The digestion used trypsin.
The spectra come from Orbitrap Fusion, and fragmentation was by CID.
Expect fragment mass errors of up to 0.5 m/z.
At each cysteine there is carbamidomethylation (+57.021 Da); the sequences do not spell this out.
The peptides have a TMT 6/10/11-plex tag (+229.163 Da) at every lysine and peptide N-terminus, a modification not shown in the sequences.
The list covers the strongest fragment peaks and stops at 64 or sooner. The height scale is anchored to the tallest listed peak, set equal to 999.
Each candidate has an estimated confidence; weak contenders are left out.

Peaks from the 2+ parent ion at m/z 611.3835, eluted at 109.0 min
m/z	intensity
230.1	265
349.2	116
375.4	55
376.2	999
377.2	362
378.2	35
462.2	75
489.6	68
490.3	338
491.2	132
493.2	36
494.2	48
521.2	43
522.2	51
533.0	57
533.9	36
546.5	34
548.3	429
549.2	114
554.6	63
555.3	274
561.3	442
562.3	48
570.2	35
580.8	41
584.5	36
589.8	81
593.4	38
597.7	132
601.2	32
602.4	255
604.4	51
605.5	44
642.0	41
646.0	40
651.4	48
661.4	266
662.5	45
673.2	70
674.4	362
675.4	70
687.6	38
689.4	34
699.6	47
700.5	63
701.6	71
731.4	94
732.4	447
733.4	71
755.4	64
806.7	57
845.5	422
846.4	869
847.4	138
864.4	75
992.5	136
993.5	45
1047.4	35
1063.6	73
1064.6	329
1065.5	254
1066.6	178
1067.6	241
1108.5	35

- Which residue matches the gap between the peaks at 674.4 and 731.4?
  The spacing comes out at 57.0. That corresponds to glycine (G), residue mass 57.0.

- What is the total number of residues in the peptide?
  Residues: 7.

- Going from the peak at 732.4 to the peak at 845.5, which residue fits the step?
  The distance between the peaks is 113.1, which fits the residue mass of leucine or isoleucine (L/I), 113.1.

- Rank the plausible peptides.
  FLALGDK (99%)

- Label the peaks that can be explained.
  376.2 (y1); 548.3 (y3); 661.4 (y4); 732.4 (y5); 845.5 (y6); 490.3 (b2); 561.3 (b3); 674.4 (b4); 731.4 (b5); 846.4 (b6); 349.2 (a1); 462.2 (a2); 602.4 (prec-H2O++); 549.2 (y3 isotope); 562.3 (b3 isotope); 662.5 (y4 isotope); 675.4 (b4 isotope); 733.4 (y5 isotope); 847.4 (b6 isotope)

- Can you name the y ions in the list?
  y1, y3, y4, y5 and y6.

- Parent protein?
  Phosphatidylinositol 3,4,5-trisphosphate 5-phosphatase 1 (INPP5D, Q92835), residues 562 to 568.

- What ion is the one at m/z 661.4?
  m/z 661.4: y4, the last 4 residues (LGDK), charge 1+.

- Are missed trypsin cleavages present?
  No missed cleavages.